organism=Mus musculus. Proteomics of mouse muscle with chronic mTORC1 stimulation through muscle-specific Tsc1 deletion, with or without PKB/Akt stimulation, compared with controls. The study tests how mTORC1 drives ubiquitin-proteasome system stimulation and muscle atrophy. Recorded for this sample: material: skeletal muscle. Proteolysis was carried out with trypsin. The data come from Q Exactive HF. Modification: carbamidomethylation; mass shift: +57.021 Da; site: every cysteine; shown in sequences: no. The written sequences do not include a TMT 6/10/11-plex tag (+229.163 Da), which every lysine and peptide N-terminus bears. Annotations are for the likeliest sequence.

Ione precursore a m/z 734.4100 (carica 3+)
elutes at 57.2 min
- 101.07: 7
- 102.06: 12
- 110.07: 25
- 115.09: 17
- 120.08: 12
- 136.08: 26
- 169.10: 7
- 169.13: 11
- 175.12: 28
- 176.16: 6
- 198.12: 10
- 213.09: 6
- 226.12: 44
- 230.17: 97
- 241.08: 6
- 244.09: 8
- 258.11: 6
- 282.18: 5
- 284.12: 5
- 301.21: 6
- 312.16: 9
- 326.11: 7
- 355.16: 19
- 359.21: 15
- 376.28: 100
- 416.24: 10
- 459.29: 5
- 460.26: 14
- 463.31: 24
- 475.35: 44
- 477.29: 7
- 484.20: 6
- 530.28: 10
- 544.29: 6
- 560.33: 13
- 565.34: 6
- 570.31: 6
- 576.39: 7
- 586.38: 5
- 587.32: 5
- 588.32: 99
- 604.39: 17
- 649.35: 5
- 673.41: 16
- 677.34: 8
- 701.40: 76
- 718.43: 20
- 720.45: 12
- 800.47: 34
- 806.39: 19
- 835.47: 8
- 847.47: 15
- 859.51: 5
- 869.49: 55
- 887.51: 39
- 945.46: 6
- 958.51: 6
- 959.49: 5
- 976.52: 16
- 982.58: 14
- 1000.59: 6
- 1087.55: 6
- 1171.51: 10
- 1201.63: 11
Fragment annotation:
101.07: imm. Q
102.06: imm. E
198.12: internal-PQ-CO
226.12: internal-PQ
230.17: cleaved tag
244.09: internal-EN
258.11: internal-QE
355.16: internal-PQE
359.21: b1
376.28: y1
460.26: b2
475.35: y2
484.20: internal-PQEE
560.33: a3
570.31: b3-H2O
586.38: y3-H2O
588.32: b3
604.39: y3
649.35: y9-NH3^2
673.41: a4
701.40: b4
718.43: y4
800.47: b5
847.47: y5
859.51: a6
869.49: b6-H2O
887.51: b6
958.51: y6-H2O
959.49: y6-NH3
976.52: y6
982.58: b7-H2O
1000.59: b7
1087.55: y7-NH3
1201.63: y8
Proposed peptide: ETQIVSLPQEENEVK
ID confidence: firm
PTMs: only the fixed ones
Molecular formula: C90[13C]8H163N21[15N]2O33
Monoisotopic mass: 2200.1993 Da
Precursor mass error: +4.0 ppm
Intensity explained: 73%
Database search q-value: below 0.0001
Protein: Apoptotic chromatin condensation inducer in the nucleus (Acin1, Q9JIX8)
Protein's organism: Mus musculus
Residues whose order the peaks leave open: P8-Q9
Likely co-fragmented peptide: ADNFEYSDPVDGSISK [z=3] - b2 416.24, y2 463.31, b3 530.28, y3 576.39, b4 677.34, y5 720.45, b5 806.39, y6 835.47, b8 1171.51